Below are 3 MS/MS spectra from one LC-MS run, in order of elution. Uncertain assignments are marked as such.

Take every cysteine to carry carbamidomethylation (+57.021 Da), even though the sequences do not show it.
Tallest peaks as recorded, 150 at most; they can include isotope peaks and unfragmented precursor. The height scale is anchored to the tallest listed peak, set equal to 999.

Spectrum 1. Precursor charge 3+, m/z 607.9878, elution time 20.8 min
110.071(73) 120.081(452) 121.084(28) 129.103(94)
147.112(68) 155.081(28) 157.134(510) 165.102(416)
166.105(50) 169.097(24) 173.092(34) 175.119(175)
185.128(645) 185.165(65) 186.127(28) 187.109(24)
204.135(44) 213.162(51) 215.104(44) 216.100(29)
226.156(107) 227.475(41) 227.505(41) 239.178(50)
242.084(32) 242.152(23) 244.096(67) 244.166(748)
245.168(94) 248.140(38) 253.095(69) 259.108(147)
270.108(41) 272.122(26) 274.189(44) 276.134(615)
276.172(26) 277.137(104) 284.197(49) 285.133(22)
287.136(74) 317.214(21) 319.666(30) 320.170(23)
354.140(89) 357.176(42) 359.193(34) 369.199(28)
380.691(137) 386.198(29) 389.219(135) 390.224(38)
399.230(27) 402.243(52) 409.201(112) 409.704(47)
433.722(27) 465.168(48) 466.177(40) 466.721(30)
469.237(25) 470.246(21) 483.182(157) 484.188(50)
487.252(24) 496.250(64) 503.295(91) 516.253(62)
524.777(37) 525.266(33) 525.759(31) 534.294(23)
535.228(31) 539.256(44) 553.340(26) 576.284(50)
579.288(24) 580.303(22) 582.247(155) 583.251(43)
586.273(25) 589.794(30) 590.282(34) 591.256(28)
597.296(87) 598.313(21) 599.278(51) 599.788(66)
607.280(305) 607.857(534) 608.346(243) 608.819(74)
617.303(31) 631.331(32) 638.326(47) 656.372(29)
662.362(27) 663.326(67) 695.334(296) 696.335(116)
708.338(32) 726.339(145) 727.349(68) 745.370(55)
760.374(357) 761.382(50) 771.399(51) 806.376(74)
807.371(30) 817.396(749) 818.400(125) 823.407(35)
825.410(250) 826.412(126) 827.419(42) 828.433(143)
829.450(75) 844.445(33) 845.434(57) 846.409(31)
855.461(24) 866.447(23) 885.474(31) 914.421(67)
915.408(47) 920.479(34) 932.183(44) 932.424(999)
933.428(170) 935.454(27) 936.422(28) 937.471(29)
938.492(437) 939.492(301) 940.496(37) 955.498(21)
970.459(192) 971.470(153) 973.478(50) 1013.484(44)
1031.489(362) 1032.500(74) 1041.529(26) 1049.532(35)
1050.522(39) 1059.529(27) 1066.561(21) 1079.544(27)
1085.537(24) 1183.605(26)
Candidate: KDGTHVVEALDTTHIGK as its M+1 isotope - long shot, 30%
Identified fragments: imm(H) 110.071; y1-H2O 129.103; y1 147.112; y2-NH3 187.109; y2 204.135; y3 317.214; b6^2 319.666; b6^2+i 320.170; b7^2 369.199; y7^2 386.198; b8^2 433.722; b9^2 469.237; b5 539.256; b6 638.326; y6 656.372; y7 771.399; b9 937.471; y9-NH3 938.492; y9-NH3+i 939.492; y9-NH3+2i 940.496; y10-H2O 1066.561

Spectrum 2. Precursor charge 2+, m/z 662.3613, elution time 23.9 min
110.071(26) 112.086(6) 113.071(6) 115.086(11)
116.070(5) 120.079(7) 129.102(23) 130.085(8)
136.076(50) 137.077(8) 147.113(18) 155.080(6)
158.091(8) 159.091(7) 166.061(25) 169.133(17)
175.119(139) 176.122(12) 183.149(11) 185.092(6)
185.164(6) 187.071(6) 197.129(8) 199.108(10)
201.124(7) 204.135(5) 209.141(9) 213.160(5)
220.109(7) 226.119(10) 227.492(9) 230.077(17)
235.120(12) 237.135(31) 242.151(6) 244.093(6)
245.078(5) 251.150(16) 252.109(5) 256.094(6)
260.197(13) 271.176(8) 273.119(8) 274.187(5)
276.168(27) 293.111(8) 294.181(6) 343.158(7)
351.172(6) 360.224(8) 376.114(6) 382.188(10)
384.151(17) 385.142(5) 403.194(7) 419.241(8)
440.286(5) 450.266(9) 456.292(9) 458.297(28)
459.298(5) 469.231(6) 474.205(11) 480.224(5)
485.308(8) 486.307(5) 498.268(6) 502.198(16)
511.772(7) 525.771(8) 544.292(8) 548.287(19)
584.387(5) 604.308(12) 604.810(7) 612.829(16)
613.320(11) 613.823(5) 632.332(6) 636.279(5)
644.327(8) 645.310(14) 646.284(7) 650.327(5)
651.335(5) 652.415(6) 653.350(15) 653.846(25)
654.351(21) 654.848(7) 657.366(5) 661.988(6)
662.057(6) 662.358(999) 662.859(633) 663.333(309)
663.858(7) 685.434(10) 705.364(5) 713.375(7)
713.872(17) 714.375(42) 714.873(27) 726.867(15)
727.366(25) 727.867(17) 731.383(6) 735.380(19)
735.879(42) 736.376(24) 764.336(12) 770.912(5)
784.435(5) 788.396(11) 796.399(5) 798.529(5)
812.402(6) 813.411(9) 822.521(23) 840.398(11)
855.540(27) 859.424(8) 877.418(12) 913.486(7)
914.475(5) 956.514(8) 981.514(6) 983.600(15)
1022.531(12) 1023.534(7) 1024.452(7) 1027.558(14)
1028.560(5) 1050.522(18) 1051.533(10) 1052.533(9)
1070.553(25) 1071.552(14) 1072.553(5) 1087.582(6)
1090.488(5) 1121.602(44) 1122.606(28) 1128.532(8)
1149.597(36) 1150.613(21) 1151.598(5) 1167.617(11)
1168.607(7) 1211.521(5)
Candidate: VHNEGLPAPIVR and a sodium ion in place of a proton (+21.982 Da), position not fixed by the fragments - very likely, 90%
Protein match: Ig-like domain-containing protein (A0A3Q1M3L6)
Identified fragments: imm(H) 110.071; imm(R-NH3) 112.086; y1-NH3 158.091; y1 175.119; y1+i 176.122; a2 209.141; b2 237.135; y2 274.187; b3 351.172; b9^2 469.231; a4 474.205; b4 502.198; b10^2 525.771; y10^2 544.292; y11-NH3^2 604.308; y11-NH3^2+i 604.810; y11^2 612.829; y6 652.415; precursor-H2O^2 653.350; precursor-NH3^2 653.846; precursor-NH3^2+i 654.351; precursor-NH3^2+2i 654.848; precursor^2 662.358; precursor^2+i 662.859; a8 812.402; y8 822.521; b8 840.398; y9-NH3 956.514; b10 1050.522; b10+i 1051.533; b10+2i 1052.533; y10-NH3 1070.553; y10-NH3+i 1071.552; y10-NH3+2i 1072.553; y10 1087.582; a11 1121.602; a11+i 1122.606; b11 1149.597

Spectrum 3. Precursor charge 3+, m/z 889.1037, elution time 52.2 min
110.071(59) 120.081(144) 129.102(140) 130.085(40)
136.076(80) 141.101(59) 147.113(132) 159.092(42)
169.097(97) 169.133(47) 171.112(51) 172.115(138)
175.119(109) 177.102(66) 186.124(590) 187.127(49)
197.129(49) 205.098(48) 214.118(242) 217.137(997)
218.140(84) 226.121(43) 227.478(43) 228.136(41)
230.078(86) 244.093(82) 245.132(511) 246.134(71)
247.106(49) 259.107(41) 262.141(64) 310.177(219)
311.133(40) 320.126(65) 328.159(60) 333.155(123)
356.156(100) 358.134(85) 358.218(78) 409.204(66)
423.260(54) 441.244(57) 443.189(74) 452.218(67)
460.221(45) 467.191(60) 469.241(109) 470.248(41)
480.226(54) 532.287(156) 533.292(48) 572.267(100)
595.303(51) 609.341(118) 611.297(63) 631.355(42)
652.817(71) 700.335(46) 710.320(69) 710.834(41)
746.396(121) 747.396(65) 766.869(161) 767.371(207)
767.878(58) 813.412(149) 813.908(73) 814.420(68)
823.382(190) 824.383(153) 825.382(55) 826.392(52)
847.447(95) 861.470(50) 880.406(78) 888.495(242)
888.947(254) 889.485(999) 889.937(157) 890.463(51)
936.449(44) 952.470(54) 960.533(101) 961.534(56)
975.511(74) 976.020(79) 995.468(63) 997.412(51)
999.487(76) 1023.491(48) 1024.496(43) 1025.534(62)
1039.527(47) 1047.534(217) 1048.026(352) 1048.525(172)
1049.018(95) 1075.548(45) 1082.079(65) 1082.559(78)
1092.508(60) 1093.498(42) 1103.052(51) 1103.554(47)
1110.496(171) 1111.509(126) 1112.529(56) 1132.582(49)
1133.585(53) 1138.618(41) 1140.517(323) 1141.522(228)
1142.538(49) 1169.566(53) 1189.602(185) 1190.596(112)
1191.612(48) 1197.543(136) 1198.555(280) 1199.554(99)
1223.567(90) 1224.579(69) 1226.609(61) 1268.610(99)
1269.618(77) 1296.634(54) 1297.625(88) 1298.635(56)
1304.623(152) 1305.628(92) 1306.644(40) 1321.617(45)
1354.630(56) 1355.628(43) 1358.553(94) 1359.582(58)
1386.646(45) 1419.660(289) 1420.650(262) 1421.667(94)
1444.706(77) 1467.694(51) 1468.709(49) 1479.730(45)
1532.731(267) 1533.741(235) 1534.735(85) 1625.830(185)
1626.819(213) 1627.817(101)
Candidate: NVNDQPSGN(deam)LPFLKPDDIQYFDK - toss-up, 60%; alternatively NVNDQPSGNLPFLKPDDIQYFDK as its M+1 isotope - long shot, 30%
Protein match: Splicing factor 3B subunit 1 (SF3B1, A0AAA9TIM0)
Identified fragments (best match): imm(F) 120.081; y1-H2O 129.102; y1-NH3 130.085; imm(Y) 136.076; y1 147.113; a2 186.124; a2+i 187.127; b2 214.118; y2 262.141; b3-NH3 311.133; b3 328.159; int NDQ 358.134; y3 409.204; b4 443.189; y4 572.267; y5 700.335; y6 813.412; y6+i 814.420; y17^2 999.487; y18-NH3^2 1039.527; y18^2 1048.026; y18^2+i 1048.525; y18^2+2i 1049.018; y19-H2O^2 1103.052; y19-H2O^2+i 1103.554; y9 1140.517; y9+i 1141.522; y20^2 1169.566; y21^2 1226.609; y10 1268.610; y10+i 1269.618; y13 1625.830

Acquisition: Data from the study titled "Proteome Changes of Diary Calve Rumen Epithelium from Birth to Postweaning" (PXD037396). The origin of the sample is Bos taurus. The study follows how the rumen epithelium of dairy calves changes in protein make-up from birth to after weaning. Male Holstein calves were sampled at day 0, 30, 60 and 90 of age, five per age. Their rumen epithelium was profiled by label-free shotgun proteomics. Rumen epithelium ground in liquid nitrogen, lysed in urea buffer, reduced, alkylated, acetone precipitated, trypsin digested and C18 desalted. Label-free nanoLC-MS/MS on a C18 column with a Q Exactive HF, data-dependent top-40 HCD. The sample: strain: Holstein; material: rumen epithelium. Protein digestion was performed with trypsin. The peptide ions were fragmented by HCD; the mass spectrometer was Q Exactive HF.